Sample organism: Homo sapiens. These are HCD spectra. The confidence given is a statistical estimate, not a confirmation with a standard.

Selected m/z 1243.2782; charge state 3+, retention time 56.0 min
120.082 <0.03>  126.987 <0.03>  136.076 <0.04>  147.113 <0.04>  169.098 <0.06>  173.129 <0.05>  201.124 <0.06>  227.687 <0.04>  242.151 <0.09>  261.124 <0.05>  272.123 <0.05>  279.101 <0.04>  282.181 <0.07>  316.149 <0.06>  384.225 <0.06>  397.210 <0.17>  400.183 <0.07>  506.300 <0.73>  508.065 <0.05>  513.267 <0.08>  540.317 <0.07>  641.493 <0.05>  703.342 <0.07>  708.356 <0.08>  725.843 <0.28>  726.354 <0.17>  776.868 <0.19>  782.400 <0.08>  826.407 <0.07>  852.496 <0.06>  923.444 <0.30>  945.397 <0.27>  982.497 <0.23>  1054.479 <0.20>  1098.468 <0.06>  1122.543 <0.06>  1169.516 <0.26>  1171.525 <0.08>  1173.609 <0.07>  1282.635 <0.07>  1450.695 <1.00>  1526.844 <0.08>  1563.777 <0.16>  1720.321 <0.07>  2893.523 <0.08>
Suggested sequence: SLDYDFQANQLTVGVLQAAELPALDMGGTSDPYVK selected as M+1
Reliability: 90%
Mods: none | Chemical formula: C165H256N40O56S | Theoretical neutral mass: 3725.8135 Da | Share of listed intensity explained: 67% | Cleavages seen: 10 of 34 | Protein's organism: Homo sapiens | Observed mass: 3726.813 Da (M+1 peak)
Marked peaks:
147.113 → y1
506.300 → y4
708.356 → y6
923.444 → y9
1054.479 → y10
1169.516 → y11
1450.695 → y14
725.843 → y14(2+)
1563.777 → y15
782.400 → y15(2+)
201.124 → b2
316.149 → b3
173.129 → a2
169.098 → PA internal
242.151 → QL internal
261.124 → PY internal
272.123 → AAE internal
282.181 → LPA internal
384.225 → LQAA internal
397.210 → PALD internal
400.183 → QAAE internal
120.082 → imm F
136.076 → imm Y